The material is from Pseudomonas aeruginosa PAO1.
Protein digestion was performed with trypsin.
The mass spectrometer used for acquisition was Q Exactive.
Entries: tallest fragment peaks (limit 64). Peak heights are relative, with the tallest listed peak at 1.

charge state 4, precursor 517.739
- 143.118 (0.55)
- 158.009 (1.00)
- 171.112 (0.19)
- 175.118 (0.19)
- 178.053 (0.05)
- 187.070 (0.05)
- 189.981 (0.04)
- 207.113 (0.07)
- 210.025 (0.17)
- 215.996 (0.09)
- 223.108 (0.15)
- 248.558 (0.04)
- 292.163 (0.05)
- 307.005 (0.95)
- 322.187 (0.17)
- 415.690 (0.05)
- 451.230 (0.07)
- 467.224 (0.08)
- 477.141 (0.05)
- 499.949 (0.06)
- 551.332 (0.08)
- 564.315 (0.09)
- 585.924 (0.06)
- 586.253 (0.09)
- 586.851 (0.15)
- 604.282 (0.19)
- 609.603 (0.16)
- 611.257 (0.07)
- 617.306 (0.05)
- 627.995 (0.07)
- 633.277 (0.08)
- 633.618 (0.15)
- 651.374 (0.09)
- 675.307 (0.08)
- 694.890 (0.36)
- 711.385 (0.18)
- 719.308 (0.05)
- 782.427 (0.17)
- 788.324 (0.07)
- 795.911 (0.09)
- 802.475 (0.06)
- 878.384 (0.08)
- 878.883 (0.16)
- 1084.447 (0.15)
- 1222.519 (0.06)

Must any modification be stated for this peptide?
None to report.

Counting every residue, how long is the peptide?
17 residues in total.

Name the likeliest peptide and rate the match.
AVAAYQDKHSFMDHYER
Certainty: near certain, 99%
Other contenders: none

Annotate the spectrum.
a2: 143.118
b2: 171.112
y1: 175.118
y3: 467.224
y13^3+: 585.924
y4: 604.282
y14^3+: 609.603
y9^2+: 611.257
y15^3+: 633.277
y5: 719.308
y13^2+: 878.384
y13^2+ M+1: 878.883
y8: 1084.447

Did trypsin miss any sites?
The peptide has 1, after K8.

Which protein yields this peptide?
Ferripyoverdine receptor (fpvA, P48632), residues 311 to 327.